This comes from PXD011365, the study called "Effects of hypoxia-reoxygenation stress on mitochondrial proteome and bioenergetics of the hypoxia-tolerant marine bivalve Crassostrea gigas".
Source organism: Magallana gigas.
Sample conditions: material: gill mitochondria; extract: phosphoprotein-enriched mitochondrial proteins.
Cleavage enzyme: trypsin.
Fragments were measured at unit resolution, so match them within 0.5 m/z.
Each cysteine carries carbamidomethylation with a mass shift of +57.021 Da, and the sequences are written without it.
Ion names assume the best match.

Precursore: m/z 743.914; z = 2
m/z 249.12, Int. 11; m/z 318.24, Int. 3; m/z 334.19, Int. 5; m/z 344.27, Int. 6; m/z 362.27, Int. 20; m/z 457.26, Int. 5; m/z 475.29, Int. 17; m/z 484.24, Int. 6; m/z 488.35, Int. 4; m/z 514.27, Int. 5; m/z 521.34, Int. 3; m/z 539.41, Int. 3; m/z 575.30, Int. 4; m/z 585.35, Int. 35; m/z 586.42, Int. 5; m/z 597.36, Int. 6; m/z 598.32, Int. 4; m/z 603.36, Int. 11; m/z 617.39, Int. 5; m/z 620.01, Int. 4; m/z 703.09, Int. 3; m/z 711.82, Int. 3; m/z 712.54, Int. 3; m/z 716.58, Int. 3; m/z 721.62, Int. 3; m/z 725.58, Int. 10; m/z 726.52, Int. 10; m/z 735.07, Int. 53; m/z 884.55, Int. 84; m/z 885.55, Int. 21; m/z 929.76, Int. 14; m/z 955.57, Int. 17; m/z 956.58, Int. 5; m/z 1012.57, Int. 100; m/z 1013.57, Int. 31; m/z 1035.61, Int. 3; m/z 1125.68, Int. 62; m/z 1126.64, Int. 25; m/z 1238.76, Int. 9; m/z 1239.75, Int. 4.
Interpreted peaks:
mz,ion
488.35,y4
617.39,y5
716.58,y6
884.55,y8
955.57,y9
1012.57,y10
1125.68,y11
1238.76,y12
620.01,y12^2+
249.12,b2
362.27,b3
475.29,b4
603.36,b6
344.27,b3-H2O
457.26,b4-H2O
514.27,b5-H2O
585.35,b6-H2O
334.19,a3
575.30,a6
735.07,parent-H2O^2+
586.42,b6-H2O 13C
885.55,y8 13C
956.58,y9 13C
1013.57,y10 13C
1126.64,y11 13C
1239.75,y12 13C
Top candidate: M[Oxidation]TILGAPAVEEVIK - 99%
Modifications: oxidation on M1 | Calculated mass: 1485.8113 Da | Matched intensity: 88% | Backbone bonds with an ion: 8 of 13 | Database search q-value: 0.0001 | Precursor neutral mass: 1485.813 Da